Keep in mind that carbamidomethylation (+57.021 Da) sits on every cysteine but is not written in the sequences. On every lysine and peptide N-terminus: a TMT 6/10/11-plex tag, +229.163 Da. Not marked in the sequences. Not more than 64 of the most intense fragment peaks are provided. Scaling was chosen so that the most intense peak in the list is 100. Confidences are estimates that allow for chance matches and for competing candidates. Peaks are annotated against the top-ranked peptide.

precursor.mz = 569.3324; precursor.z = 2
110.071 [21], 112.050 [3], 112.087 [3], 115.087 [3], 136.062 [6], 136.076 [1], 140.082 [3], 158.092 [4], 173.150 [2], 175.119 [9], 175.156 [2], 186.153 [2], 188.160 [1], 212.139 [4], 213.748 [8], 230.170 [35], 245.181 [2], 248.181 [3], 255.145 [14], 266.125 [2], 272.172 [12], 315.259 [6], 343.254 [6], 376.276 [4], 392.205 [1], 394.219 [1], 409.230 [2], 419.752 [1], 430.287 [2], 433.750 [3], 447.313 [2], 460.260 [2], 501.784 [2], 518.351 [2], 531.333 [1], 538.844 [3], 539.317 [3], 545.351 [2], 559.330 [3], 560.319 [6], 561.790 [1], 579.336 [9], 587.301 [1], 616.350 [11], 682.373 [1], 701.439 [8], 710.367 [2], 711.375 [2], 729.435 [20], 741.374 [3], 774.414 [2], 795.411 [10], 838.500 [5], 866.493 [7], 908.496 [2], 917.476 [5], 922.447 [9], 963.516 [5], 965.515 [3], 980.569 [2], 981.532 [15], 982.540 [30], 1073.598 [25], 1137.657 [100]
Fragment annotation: 1137.66 precursor | 230.17 tag ion | 110.07 imm H | 729.44 b5 | 255.15 y2-NH3 | 272.17 y2 | 616.35 b4 | 795.41 y7 | 175.12 y1 | 579.34 y5 | 701.44 a5 | 866.49 b6 | 315.26 a1 | 343.25 b1 | 838.50 a6 | 158.09 y1-NH3 | 559.33 b3 | 433.75 b6++ | 112.09 imm R-NH3 | 430.29 b2 | 409.23 y3 | 392.21 y3-NH3 | 531.33 a3
Plausible peptides: {"ISEGLHPR": "confident, 99%"}
Molecular formula: C47[13C]4H85N14[15N]O14; Theoretical neutral mass: 1136.6505 Da; Precursor error: -0.2 ppm; Matched intensity: 62%; Bond coverage: 7 of 7; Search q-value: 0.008; Observed mass: 1136.650 Da; Specificity: one end was not made by the enzyme; Residues whose order the peaks leave open: none

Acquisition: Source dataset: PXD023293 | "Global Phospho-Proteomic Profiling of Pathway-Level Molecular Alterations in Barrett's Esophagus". Sampled organism(s): Homo sapiens. The sample: material: esophageal biopsy; multiplexed: Barrett's esophagus, paired adjacent normal and non-Barrett's control biopsies. Enzymatic digestion was performed using trypsin. The mass spectrometer was Q Exactive HF-X. Charge deconvolution was applied to those fragments whose charge was readable.